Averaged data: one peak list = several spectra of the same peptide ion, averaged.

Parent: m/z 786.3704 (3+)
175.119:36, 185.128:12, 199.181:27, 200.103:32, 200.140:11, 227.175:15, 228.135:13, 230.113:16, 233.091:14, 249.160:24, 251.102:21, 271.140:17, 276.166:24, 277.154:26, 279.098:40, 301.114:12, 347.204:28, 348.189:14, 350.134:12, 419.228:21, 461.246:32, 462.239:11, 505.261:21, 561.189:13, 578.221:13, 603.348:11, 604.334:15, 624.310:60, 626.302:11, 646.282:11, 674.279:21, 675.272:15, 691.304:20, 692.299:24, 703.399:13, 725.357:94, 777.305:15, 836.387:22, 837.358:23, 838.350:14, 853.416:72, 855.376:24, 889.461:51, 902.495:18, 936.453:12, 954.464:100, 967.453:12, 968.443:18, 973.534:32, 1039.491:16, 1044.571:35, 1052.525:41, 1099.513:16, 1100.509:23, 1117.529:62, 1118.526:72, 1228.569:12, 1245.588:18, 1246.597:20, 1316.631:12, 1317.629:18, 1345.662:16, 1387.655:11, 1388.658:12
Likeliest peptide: PSTSMSADGPFNLYN(deam)AVVTAADK 90%
Modified residues: deamidation on N15 | Calculated mass: 2356.0893 Da | Share of listed intensity explained: 10% | Source protein: L-asparaginase 2 (ansB, P00805) | Organism: Escherichia coli | Residues whose order the peaks leave open: P1-D8, G9-L13, N15-A16, T19-K23
Fragment ions: 889.46 [y9]; 1052.53 [y10]; 505.26 [y5]; 777.31 [b8]; 604.33 [y6]; 703.40 [y7]

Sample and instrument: The biological source of the sample is Escherichia coli. Precursor fragmentation: HCD.